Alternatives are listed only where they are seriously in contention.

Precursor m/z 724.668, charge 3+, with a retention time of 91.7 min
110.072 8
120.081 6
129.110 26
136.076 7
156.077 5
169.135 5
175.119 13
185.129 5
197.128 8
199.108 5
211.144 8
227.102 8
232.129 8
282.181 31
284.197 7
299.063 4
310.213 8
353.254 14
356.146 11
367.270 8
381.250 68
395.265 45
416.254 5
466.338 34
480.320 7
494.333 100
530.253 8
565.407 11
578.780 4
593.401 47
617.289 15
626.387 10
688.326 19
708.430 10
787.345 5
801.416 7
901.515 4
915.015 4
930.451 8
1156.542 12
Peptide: QWEAGSAGAASPEELASPEER (0.90)
PTMs: none
Calculated mass: 2170.9767 Da
Matched intensity: 15%
Bond coverage: 8 of 20
Protein's organism: Homo sapiens
Precursor neutral mass: 2170.982 Da
Order taken from the database: Q1-G8, A9-S11, P12-E13, P18-E20
Fragment assignments:
  175.119 y1
  530.253 y4
  617.289 y5
  688.326 y6
  801.416 y7
  930.451 y8
  1156.542 y10
  578.780 y10²⁺
  787.345 b8

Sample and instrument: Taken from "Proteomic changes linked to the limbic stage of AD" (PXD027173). The sample was obtained from Homo sapiens. Experimental condition: material: brain tissue, entorhinal cortex; clinical group: Alzheimer's disease (Braak stage III-IV); extract: NAS-d3 chemical acetylation, unenriched peptides (global proteome and acetylome). Protease: trypsin. Instrument used: Q Exactive HF. Fragmentation used: HCD.